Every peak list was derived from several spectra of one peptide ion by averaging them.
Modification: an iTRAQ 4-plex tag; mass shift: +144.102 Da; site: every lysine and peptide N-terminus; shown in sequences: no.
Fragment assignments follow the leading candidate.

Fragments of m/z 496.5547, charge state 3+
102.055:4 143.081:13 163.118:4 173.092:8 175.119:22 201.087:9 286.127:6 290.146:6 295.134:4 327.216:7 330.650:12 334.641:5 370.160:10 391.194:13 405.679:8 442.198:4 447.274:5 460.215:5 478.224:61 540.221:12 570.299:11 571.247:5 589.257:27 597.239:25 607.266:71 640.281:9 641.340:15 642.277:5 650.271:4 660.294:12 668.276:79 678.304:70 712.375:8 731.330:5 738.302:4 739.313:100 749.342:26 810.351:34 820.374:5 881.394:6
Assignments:
y1 +R 175.119
y2 +D 290.146
y3 +T 391.194
y4 +S 478.224
y5 +E 607.266
y6 +A 678.304
y7 +A 749.342
y8 +A 820.374
b3 +S(+79.97)LD 540.221
b4 +G 597.239
b5 +A 668.276
b6 +A 739.313
b7 +A 810.351
b8 +A 881.394
y4-H2O 460.215
y5-H2O 589.257
y5-H2O++ 295.134
y6-H2O 660.294
y6-H2O++ 330.650
y7-H2O 731.330
b2-H3PO4 327.216
b5-H3PO4 570.299
b5-H2O 650.271
b6-H3PO4 641.340
b7-H3PO4 712.375
a5 640.281
internal-AA 143.081
internal-AE-CO 173.092
internal-AE 201.087
imm E 102.055
Top candidate: S(+79.97)LDGAAAAESTDR
How sure: 99%
Modifications: phosphorylation on S1; Molecular formula: C53[13C]3H95N17[15N]O27P; Calculated monoisotopic mass: 1486.6423 Da; Cleavages seen: 10 of 12; Protein: Protein 4.1 (Epb41, P48193); Protein's organism: Mus musculus; Residues whose order the peaks leave open: S1-D3

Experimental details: The sample was prepared from Mus musculus. How were the ions fragmented? By HCD.